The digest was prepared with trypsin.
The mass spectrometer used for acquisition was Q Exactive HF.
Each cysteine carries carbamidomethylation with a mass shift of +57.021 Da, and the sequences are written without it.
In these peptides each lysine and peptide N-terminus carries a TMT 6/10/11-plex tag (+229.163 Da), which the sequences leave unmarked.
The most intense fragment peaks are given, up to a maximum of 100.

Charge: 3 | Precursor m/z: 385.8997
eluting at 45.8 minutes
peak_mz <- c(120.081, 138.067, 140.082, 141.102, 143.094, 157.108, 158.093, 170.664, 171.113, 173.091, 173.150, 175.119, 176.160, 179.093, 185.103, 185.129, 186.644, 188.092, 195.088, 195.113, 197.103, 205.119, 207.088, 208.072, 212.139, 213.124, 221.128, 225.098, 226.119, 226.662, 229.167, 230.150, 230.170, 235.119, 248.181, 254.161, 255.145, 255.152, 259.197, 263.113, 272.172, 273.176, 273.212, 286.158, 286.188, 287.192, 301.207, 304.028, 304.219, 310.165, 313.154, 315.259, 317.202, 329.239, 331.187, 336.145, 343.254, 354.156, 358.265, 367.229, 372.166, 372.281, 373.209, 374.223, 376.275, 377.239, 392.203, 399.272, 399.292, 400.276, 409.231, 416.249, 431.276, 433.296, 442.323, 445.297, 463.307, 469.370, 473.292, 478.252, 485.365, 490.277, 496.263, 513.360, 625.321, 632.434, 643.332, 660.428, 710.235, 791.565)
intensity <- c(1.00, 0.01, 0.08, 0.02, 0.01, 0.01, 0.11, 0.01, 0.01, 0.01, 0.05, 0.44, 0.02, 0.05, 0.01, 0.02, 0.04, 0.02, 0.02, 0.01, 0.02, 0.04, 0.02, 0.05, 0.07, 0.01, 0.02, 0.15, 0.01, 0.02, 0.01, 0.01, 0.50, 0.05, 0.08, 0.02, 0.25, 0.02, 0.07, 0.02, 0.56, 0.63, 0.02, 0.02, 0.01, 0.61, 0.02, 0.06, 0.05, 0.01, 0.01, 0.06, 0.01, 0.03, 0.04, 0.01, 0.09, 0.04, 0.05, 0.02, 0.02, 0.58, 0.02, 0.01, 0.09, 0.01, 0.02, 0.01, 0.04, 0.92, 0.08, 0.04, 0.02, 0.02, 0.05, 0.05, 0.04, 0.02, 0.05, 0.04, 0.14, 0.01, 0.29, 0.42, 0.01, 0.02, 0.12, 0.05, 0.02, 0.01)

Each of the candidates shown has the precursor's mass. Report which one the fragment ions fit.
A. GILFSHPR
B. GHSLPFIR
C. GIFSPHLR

GILFSHPR, listed as A. For the b and y ions, the match counts are 10 for A, 2 for B and 3 for C.

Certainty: confident, 99%
Annotated peaks:
mz,ion
120.081,imm F
157.108,y1-H2O
158.093,y1-NH3
175.119,y1
197.103,int(SH-CO)
205.119,y3(2+)
207.088,int(SH-H2O)
225.098,int(SH)
230.170,cleaved tag
235.119,int(HP)
254.161,y2-H2O
255.145,y2-NH3
259.197,a1
272.172,y2
287.192,b1
354.156,int(FSH-H2O)
372.166,int(FSH)
372.281,a2
392.203,y3-NH3
400.276,b2
409.231,y3
478.252,y4-H2O
485.365,a3
496.263,y4
513.360,b3
625.321,y5-H2O
632.434,a4
643.332,y5
660.428,b4